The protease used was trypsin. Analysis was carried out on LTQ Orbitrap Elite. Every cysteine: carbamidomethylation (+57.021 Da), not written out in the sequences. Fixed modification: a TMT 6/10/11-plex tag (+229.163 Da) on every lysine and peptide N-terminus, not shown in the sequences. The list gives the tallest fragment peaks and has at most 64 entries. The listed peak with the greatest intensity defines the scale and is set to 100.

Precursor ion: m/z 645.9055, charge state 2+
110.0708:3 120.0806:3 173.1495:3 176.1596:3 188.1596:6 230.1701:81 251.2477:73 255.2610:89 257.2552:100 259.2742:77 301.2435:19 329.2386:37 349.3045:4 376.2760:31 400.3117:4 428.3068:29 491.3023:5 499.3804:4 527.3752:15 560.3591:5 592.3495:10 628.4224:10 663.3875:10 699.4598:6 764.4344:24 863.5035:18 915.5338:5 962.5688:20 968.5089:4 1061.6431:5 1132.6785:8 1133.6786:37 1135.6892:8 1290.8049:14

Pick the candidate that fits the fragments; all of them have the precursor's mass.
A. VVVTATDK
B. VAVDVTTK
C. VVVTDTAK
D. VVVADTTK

The peptide is VVVTATDK (A). The b and y ions that match come to 13 for A, 4 for B, 10 for C and 8 for D.

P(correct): 99%
Annotated peaks: 230.1701: cleaved tag | 301.2435: a1 | 329.2386: b1 | 376.2760: y1 | 400.3117: a2 | 428.3068: b2 | 491.3023: y2 | 499.3804: a3 | 527.3752: b3 | 592.3495: y3 | 628.4224: b4 | 663.3875: y4 | 699.4598: b5 | 764.4344: y5 | 863.5035: y6 | 915.5338: b7 | 962.5688: y7 | 1290.8049: precursor